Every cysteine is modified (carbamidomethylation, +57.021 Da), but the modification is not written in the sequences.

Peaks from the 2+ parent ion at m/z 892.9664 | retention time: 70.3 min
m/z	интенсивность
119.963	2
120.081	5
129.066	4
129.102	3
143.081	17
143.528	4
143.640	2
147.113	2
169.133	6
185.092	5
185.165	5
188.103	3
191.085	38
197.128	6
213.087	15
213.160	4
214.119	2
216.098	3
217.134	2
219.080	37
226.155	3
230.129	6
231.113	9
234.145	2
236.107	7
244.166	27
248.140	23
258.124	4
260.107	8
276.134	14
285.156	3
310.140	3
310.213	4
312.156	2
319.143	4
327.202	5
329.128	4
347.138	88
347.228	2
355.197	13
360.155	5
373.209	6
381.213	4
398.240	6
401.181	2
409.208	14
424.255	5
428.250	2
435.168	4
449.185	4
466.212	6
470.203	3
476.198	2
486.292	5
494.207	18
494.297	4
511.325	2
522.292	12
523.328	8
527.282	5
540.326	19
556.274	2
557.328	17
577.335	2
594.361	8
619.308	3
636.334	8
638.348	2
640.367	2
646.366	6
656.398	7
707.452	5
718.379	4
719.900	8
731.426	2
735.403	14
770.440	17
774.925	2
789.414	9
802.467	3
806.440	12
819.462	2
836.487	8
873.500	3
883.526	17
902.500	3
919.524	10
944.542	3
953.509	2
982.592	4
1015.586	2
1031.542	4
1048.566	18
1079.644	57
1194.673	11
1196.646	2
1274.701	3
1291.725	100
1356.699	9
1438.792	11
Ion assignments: 1291.725 y12, 347.138 b3, 1079.644 y10, 191.085 a2, 219.080 b2, 244.166 y2, 248.140 QF-CO internal, 540.326 y10^2, 494.207 b4, 883.526 y8, 557.328 y5, 770.440 y7, 213.087 PD internal, 409.208 PDPV internal, 276.134 QF internal, 355.197 y3-H2O, 522.292 PDPVI internal, 1194.673 y11, 1438.792 y13, 594.361 PVINVA internal, 636.334 PDPVIN internal, 260.107 MQ internal, 719.900 y13^2, 656.398 y6, 169.133 PV-CO internal, 373.209 y3, 398.240 INVA internal, 646.366 y12^2, 197.128 PV internal, 466.212 a4, 327.202 VIN internal, 486.292 y4, 120.081 Imm-F, 185.165 VI-CO internal, 424.255 PVIN internal, 360.155 FPD internal, 185.092 PD-CO internal, 310.213 PVI internal, 319.143 a3, 213.160 VI internal, 329.128 b3-H2O, 982.592 y9, 226.155 y2-H2O, 129.102 y1-H2O, 285.156 NVA internal, 310.140 PDP internal, 1274.701 y12-NH3, 214.119 NV internal, 147.113 y1, 476.198 b4-H2O, 774.925 y14-H2O^2, 312.156 DPV internal
Peptide matches:
1) SMQFPDPVINVAIEPK (99%)
Chemical formula: C81H129N19O24S; Bonds covered: 14 of 15; Measured neutral mass: 1783.918 Da

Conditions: Protease: trypsin. MS instrument: Orbitrap Exploris 480 | fragmentation: HCD.